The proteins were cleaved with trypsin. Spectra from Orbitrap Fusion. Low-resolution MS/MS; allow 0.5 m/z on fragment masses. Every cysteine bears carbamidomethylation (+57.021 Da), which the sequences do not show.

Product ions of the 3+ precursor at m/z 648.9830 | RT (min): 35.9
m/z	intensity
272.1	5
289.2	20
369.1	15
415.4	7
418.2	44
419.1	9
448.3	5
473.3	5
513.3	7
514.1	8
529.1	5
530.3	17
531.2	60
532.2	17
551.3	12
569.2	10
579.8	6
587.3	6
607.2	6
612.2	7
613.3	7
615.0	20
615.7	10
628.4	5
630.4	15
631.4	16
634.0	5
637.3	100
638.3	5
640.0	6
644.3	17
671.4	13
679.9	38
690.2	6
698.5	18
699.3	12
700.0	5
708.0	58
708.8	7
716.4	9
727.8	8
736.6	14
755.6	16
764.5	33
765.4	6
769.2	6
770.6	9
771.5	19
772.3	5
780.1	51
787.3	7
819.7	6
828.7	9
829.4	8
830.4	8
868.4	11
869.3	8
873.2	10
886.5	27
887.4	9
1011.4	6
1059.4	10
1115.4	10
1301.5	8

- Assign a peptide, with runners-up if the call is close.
  EAGESIEAVNDWLLENR, 99%

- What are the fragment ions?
  531.2: y4 | 708.0: b13++ | 780.1: y13++ | 418.2: y3 | 679.9: y11++ | 764.5: b14++ | 886.5: b9 | 289.2: y2 | 644.3: y5 | 530.3: y8++ | 532.2: y4 iso1 | 755.6: b14-H2O++ | 369.1: b4-H2O | 736.6: y12++ | 1115.4: b11 | 873.2: y15++ | 1059.4: y8 | 615.7: y10++ | 569.2: b6-H2O | 887.4: b9 iso1 | 828.7: b15++ | 716.4: b7 | 419.1: y3 iso1 | 830.4: y6 | 1301.5: b12 | 514.1: y4-NH3 | 513.3: y4-H2O | 787.3: b8 | 579.8: y9++ | 769.2: b8-H2O | 587.3: b6 | 473.3: y7++ | 272.1: y2-NH3

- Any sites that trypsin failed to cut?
  None.

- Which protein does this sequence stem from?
  DegV family protein (B2M23_02140, A0AAC9W1V8), residues 141 to 157.

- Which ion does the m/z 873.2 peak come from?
  Ion y15++ is the peak at m/z 873.2: the last 15 residues (GESIEAVNDWLLENR), charge 2+.